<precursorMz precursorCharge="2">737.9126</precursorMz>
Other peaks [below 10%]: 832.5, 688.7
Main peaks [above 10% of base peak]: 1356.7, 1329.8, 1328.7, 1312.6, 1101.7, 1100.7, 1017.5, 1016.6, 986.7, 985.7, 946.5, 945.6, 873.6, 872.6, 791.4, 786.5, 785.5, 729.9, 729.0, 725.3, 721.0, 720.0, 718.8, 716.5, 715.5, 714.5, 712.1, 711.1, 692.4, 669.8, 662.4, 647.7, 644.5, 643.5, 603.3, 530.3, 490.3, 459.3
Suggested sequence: VAGFDLSAALAQAIK (99%)
Modifications: none | Formula: C67H111N17O20 | Calculated monoisotopic mass: 1473.8191 Da | Error: -5.7 ppm | Intensity explained: 54% | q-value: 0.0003 | Protein match: Methyltransferase domain-containing protein (CHLRE_01g051000v5, A8HNF0) | Protein positions: 324-338 | Precursor neutral mass: 1473.811 Da | Stretches of unproven order: A2-F4, Q12-I14
What each peak is: 459.3 -> y4, 490.3 -> b5, 530.3 -> y5, 603.3 -> b6, 643.5 -> y6, 644.5 -> y6 13C, 662.4 -> a7, 688.7 -> y14++, 714.5 -> y7, 715.5 -> y7 13C, 729.0 -> parent-H2O++, 785.5 -> y8, 786.5 -> y8 13C, 832.5 -> b9, 872.6 -> y9, 873.6 -> y9 13C, 945.6 -> b10, 946.5 -> b10 13C, 985.7 -> y10, 1016.6 -> b11, 1100.7 -> y11, 1101.7 -> y11 13C, 1328.7 -> b14

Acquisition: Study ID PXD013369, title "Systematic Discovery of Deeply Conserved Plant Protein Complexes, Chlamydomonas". The sample analysed here came from Chlamydomonas reinhardtii. For digestion, trypsin was used. MS2 resolution: low (0.5 m/z tolerance).